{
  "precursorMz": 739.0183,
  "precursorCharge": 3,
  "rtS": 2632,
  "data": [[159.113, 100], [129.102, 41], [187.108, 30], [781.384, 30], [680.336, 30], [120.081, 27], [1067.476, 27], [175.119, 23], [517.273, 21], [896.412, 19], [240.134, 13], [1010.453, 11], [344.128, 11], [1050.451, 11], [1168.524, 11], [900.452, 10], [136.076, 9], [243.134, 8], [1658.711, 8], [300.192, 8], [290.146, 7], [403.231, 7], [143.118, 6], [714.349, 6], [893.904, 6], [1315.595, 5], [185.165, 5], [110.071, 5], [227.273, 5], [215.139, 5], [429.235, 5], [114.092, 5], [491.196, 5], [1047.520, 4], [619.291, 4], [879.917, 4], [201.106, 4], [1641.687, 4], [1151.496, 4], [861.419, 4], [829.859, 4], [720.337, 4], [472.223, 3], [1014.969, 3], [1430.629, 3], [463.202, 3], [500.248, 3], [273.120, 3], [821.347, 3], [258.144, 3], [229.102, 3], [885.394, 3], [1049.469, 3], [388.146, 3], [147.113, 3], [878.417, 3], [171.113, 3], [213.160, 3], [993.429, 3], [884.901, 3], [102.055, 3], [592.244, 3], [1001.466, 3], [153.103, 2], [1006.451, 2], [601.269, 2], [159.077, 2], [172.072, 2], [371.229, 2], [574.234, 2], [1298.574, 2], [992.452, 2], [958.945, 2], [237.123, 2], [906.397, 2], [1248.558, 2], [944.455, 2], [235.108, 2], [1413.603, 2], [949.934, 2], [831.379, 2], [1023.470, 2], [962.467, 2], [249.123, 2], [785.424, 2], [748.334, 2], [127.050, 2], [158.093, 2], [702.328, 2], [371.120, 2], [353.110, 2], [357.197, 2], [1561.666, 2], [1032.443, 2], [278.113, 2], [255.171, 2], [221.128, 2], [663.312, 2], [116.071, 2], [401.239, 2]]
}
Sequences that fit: {"SVLEKPMDFTGNDTYNLDR": "99%"}
Mods: none; Elemental formula: C95H147N25O34S; Matched intensity: 80%; Backbone bonds with an ion: 17 of 18; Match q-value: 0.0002; Cleavage: one end was not made by the enzyme; Residues whose order the peaks leave open: S1-V2
Fragment assignments: y1 (175.119); y2 (290.146); y3 (403.231); y4 (517.273); y5 (680.336); y6 (781.384); y7 (896.412); y8 (1010.453); y9 (1067.476); y10 (1168.524); y11 (1315.595); y12 (1430.629); y13 (1561.666); y14 (1658.711); y14(2+) (829.859); y15(2+) (893.904); y17(2+) (1014.969); b2 (187.108); b3 (300.192); b4 (429.235); b7 (785.424); b8 (900.452); b9 (1047.520); y1-NH3 (158.093); y2-NH3 (273.120); y4-NH3 (500.248); y5-NH3 (663.312); y8-H2O (992.452); y8-NH3 (993.429); y9-H2O (1049.469); y9-NH3 (1050.451); y10-NH3 (1151.496); y11-NH3 (1298.574); y12-NH3 (1413.603); y14-NH3 (1641.687); y14-NH3(2+) (821.347); y15-H2O(2+) (884.901); y15-NH3(2+) (885.394); y17-NH3(2+) (1006.451); a2 (159.113); a4 (401.239); int. TG (159.077); int. GN (172.072); int. VL-CO (185.165); int. PM-CO (201.106); int. VL (213.160); int. LE-CO (215.139); int. FT-CO (221.128); int. PM (229.102); int. EK-H2O (240.134); int. LE (243.134); int. FT (249.123); int. EK (258.144); int. YN (278.113); int. PMD (344.128); int. KPM (357.197); int. LEK (371.229); int. TGND (388.146); int. KPMD (472.223); int. PMDF (491.196); int. PMDFT (592.244); imm. E (102.055); imm. F (120.081); imm. Y (136.076)

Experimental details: Digested with trypsin. How were the ions fragmented? By HCD.